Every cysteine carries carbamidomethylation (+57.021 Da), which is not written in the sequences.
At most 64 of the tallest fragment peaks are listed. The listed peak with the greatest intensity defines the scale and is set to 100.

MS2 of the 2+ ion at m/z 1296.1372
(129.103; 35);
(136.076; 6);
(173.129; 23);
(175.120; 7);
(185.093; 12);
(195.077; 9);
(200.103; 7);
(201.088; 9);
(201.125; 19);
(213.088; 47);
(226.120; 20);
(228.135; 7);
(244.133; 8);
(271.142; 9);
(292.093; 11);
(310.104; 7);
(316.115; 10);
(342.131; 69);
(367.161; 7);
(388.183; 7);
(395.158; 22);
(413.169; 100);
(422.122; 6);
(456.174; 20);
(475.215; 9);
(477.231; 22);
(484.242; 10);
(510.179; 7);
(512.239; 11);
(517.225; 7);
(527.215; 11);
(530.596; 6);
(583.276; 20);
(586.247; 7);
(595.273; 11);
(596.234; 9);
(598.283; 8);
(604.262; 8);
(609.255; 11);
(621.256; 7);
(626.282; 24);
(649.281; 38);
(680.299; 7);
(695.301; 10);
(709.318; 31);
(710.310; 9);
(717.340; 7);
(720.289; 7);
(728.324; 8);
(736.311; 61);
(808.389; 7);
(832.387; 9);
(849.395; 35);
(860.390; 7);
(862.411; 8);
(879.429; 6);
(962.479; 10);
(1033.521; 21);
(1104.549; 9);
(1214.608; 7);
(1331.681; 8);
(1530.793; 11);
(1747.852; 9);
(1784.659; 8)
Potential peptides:
  SINPDEAVAYGAAVQAAILSGDKSEN picked at isotope +1 (probable)
Modifications: none; Molecular formula: C110H176N30O42; Matched intensity: 58%; Bonds covered: 10 of 25; From protein: Heat shock cognate 71 kDa protein (HSPA8, P11142); Protein positions: 362-387; Species: Homo sapiens; Measured neutral mass: 2590.260 Da (M+1 peak); Stretches of unproven order: S1-I2, N3-Y10, G11-A13, V14-Q15, G21-D22, K23-N26
Ion assignments: 136.076: immonium Y, 173.129: a2+, 200.103: internal-GAA, 201.125: b2+, 271.142: internal-QAA, 316.115: internal-DEA, 342.131: internal-PDE, 388.183: internal-SGDK, 413.169: internal-PDEA, 456.174: internal-NPDE, 477.231: y4+, 512.239: internal-PDEAV, 583.276: internal-PDEAVA, 649.281: y6+, 709.318: b7-H2O+, 736.311: y7+, 808.389: b8-H2O+, 849.395: y8+, 879.429: b9-H2O+, 962.479: y9+, 1033.521: y10+, 1104.549: y11+, 1214.608: y12-H2O+, 1331.681: y13+, 1530.793: y16+, 1747.852: y18-NH3+

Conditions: organism=Homo sapiens. Fragmentation used: HCD.